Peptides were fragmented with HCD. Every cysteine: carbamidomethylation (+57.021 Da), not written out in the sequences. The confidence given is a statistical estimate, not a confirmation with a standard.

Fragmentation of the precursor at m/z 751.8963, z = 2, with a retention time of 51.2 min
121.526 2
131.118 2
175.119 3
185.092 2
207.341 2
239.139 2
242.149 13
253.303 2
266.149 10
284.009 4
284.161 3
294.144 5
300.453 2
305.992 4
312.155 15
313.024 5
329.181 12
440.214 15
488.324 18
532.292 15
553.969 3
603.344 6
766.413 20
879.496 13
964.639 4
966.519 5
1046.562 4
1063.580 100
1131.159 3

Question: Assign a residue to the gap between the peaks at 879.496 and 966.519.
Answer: With a residue mass of 87.032, serine (S) matches the gap of 87.023.

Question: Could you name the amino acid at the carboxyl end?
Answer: It is arginine (R).

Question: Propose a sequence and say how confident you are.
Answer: [Gln->pyro-Glu]-QSLQPSLYDSIIR
Conf.: very strong

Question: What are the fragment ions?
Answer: y1 175.119, int PS 185.092, int LQ 242.149, a3 284.161, b3-H2O 294.144, b3 312.155, int SLQ 329.181, b4 440.214, y4 488.324, y9++ 532.292, y5 603.344, y6 766.413, y7 879.496, y8 966.519, y9-NH3 1046.562, y9 1063.580

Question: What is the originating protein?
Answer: Chloride channel protein 2 (CLCN2, P51788), residues 546 to 558.

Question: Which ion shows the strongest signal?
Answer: Identity of m/z 1063.580: y9 - the last 9 residues (PSLYDSIIR), charge 1+.